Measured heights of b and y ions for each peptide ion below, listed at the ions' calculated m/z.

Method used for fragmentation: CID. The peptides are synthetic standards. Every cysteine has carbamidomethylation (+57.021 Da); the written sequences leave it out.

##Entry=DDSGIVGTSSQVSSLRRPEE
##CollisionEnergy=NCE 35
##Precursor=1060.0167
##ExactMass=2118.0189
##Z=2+
#peak_mz,intensity,annotation
944.990,999,y18^2
1002.503,340,y19^2
986.490,80,b19^2
873.442,50,b17^2
766.887,30,y14^2
816.421,30,y15^2
530.257,20,y4
901.474,20,y17^2
872.963,10,y16^2
1589.777,10,b16
END

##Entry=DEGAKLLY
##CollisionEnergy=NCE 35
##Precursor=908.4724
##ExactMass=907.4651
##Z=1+
#peak_mz,intensity,annotation
727.398,999,b7
614.314,509,b6
793.445,140,y7
373.135,110,b4
501.230,100,b5
664.403,80,y6
302.098,60,b3
536.344,60,y4
607.381,10,y5
END

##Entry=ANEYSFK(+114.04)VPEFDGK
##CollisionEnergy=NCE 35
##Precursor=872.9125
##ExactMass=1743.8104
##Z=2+
#peak_mz,intensity,annotation
692.325,999,y6
1053.500,420,b8
791.393,280,y7
1267.632,150,y10
1033.531,140,y8
1180.600,110,y9
954.432,100,b7
466.230,60,y4
715.851,60,y11^2
712.294,50,b6
780.372,50,y12^2
1430.695,40,y11
1541.691,40,b12
771.349,30,b12^2
1279.595,30,b10
315.130,20,b3
319.161,20,y3
478.193,20,b4
565.225,20,b5
595.272,20,y5
640.301,20,b10^2
837.394,20,y13^2
1426.664,20,b11
590.803,10,y9^2
634.320,10,y10^2
END

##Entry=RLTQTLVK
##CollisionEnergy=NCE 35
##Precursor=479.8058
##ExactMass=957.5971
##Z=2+
#peak_mz,intensity,annotation
812.499,999,b7
713.430,939,b6
600.346,420,b5
246.181,240,y2
147.113,170,y1
499.299,100,b4
300.677,80,b5^2
359.265,50,y3
802.503,50,y7
357.219,40,b6^2
460.313,40,y4
371.240,30,b3
689.419,30,y6
270.192,20,b2
406.753,20,b7^2
END

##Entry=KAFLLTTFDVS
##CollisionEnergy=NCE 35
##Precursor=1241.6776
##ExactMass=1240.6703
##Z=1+
#peak_mz,intensity,annotation
1136.635,999,b10
1037.567,310,b9
922.540,200,b8
775.471,70,b7
573.376,60,b5
674.424,60,b6
END

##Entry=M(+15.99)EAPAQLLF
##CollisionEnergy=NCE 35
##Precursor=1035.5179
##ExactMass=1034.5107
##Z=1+
#peak_mz,intensity,annotation
870.439,999,b8
688.403,599,y6
757.355,390,b7
759.440,190,y7
888.483,60,y8
644.271,40,b6
348.122,10,b3
516.212,10,b5
520.313,10,y4
END

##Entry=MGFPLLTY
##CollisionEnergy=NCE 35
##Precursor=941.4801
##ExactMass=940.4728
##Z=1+
#peak_mz,intensity,annotation
659.359,999,b6
606.350,779,y5
760.406,629,b7
546.274,190,b5
753.418,130,y6
396.213,20,y3
433.190,20,b4
810.440,20,y7
336.138,10,b3
END

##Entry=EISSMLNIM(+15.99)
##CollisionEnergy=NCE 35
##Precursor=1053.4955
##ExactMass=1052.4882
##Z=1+
#peak_mz,intensity,annotation
888.450,999,b8
775.365,242,b7
506.264,182,y4
811.369,166,y7
393.180,121,y3
661.323,121,b6
724.337,91,y6
637.305,61,y5
548.238,45,b5
END